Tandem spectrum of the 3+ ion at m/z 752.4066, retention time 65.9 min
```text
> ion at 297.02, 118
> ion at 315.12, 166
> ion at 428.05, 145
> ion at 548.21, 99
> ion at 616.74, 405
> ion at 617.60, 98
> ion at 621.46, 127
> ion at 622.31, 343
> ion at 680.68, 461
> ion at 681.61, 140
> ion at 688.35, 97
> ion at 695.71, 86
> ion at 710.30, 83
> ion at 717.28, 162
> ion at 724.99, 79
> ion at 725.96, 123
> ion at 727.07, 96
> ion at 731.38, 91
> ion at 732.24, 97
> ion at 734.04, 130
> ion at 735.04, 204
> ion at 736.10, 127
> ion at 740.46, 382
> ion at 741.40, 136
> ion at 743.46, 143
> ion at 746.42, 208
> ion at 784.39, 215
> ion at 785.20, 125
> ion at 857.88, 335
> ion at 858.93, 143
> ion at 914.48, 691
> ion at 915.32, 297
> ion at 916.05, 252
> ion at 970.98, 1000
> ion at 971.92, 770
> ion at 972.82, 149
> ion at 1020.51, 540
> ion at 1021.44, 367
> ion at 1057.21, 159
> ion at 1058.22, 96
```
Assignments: 548.21 y11++ | 734.04 y15++ | 784.39 y16++ +T | 857.88 y17++ +M[+15.9949] | 914.48 y18++ +I | 970.98 y19++ +I | 1020.51 y20++ +V | 315.12 b3 +NTV | 688.35 b6 +IIM[+15.9949] | 616.74 b12++ | 724.99 y15-H2O++ | 680.68 b13++ or y20+++ | 740.46 b14-H2O++ or y8-H2O | 746.42 p-H2O+++
Peptide matches:
- NTVIIM[+15.9949]TSNLGAEHLLSGLAGK, high, 90%
Modified residues: oxidation on M6; Chemical formula: C97H167N27O32S; Matched intensity: 51%; Bonds covered: 8 of 21; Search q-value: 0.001; Measured neutral mass: 2254.198 Da

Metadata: Digestion: trypsin. The fragments were produced by CID. Fragments were measured at unit resolution, so match them within 0.5 m/z.